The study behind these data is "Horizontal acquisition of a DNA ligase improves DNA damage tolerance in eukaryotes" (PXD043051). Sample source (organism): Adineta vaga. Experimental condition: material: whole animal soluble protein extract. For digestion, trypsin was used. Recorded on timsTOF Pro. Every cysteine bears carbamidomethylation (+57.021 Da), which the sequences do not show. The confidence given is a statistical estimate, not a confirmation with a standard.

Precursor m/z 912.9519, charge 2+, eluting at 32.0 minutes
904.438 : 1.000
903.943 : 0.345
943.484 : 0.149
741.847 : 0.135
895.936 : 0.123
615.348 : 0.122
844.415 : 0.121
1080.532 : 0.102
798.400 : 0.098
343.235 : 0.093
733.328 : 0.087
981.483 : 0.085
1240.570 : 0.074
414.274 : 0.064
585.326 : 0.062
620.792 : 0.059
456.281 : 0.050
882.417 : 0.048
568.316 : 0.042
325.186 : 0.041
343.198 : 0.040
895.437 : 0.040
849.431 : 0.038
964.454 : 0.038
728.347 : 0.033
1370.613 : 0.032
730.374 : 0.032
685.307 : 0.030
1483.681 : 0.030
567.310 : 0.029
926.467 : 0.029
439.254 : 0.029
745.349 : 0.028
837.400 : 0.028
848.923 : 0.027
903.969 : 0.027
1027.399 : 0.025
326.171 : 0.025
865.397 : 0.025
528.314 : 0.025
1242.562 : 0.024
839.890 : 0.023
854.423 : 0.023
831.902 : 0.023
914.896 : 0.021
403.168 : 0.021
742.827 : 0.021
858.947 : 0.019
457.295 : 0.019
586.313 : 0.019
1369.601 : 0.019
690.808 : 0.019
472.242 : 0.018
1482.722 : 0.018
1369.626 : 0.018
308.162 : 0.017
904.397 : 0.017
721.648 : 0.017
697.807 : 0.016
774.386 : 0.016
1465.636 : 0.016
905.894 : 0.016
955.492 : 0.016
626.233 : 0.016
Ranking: no peptide assigned
Neutral mass: 1823.889 Da